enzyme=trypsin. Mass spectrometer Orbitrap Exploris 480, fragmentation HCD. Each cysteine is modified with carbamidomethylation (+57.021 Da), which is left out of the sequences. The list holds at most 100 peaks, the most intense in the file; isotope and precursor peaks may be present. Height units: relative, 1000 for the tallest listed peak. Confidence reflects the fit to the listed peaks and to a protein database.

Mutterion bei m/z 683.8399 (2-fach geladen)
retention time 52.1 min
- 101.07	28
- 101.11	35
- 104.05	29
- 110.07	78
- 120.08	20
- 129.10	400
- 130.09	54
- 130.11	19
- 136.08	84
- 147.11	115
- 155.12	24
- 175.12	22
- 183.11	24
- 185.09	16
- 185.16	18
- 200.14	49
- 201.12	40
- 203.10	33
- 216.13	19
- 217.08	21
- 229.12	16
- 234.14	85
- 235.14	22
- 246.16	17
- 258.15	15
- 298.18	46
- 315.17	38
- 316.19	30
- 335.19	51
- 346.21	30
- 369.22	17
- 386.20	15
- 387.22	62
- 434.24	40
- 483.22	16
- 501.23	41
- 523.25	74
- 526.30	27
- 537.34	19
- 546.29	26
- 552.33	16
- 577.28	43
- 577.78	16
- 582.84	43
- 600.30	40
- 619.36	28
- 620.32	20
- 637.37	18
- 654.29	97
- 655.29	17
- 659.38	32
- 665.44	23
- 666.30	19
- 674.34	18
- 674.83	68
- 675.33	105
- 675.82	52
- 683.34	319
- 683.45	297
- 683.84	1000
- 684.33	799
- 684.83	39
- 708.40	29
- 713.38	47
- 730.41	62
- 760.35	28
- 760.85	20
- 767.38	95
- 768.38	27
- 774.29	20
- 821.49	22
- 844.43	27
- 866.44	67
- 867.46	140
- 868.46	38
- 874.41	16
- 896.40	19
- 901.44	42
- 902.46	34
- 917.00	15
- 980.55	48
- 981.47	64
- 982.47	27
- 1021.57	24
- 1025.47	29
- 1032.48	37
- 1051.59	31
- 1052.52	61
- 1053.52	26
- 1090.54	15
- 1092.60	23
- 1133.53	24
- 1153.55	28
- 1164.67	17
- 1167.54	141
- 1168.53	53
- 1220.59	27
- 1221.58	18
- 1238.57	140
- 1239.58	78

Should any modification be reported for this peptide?
No, there is none to report.

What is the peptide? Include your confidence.
KADADVIMGMTSK 0.99

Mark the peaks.
mz,ion
101.11,a1
104.05,imm M
129.10,y1-18
130.09,y1-17
130.11,y1-18+i
147.11,y1
183.11,b2-17
200.14,b2
216.13,y2-18
234.14,y2
315.17,b3
335.19,y3
386.20,b4
483.22,b5-18
501.23,b5
523.25,y5
600.30,b6
654.29,y6
655.29,y6+i
674.83,prec-18^2
675.33,prec-17^2
675.82,prec-17^2+i
683.84,prec^2
713.38,b7
767.38,y7
768.38,y7+i
844.43,b8
866.44,y8
901.44,b9
981.47,y9
982.47,y9+i
1032.48,b10
1052.52,y10
1053.52,y10+i
1133.53,b11
1167.54,y11
1168.53,y11+i
1238.57,y12
1239.58,y12+i
Likely also present: TTLAIHAIAEAQK (2+), giving b2 203.10, b3 316.19, y3 346.21, b4 387.22, y5 546.29, y6 659.38, b7 708.40, y7 730.41, b8 821.49, y8 867.46, y9 980.55, b10 1021.57, y10 1051.59, b11 1092.60, y11 1164.67